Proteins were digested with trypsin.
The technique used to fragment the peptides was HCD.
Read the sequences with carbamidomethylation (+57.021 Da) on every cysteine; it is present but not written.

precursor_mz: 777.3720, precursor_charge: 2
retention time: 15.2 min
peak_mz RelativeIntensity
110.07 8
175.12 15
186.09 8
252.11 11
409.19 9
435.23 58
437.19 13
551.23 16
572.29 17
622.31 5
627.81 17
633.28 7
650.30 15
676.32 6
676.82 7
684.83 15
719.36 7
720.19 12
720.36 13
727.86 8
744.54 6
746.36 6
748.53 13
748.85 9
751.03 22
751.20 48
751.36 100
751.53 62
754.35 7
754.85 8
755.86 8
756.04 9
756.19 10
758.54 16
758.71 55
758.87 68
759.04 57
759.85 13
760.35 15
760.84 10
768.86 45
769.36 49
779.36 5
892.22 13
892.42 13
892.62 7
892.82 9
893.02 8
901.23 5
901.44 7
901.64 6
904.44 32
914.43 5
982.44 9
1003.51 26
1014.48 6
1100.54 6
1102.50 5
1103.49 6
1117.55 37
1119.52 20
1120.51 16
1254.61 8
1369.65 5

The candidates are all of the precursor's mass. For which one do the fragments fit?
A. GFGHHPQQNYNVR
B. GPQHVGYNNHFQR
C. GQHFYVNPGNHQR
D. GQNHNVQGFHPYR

GQNHNVQGFHPYR, candidate D. Counting the matched b and y ions gives 3 for A, 2 for B, 5 for C and 17 for D.

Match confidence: 99%
Ions assigned: Imm-H at 110.07; y1 at 175.12; b2 at 186.09; b8-H2O²⁺ at 409.19; y3 at 435.23; b4 at 437.19; b5 at 551.23; y4 at 572.29; a6 at 622.31; y10²⁺ at 627.81; b6-NH3 at 633.28; b6 at 650.30; y11-NH3²⁺ at 676.32; y11-NH3²⁺ 13C at 676.82; y11²⁺ at 684.83; y5 at 719.36; y12²⁺ at 748.85; b7-H2O at 760.35; precursor-NH3²⁺ at 768.86; precursor-NH3²⁺ 13C at 769.36; y7 at 904.44; b9 at 982.44; y8 at 1003.51; y9-NH3 at 1100.54; b10-NH3 at 1102.50; y9 at 1117.55; b10 at 1119.52; y10 at 1254.61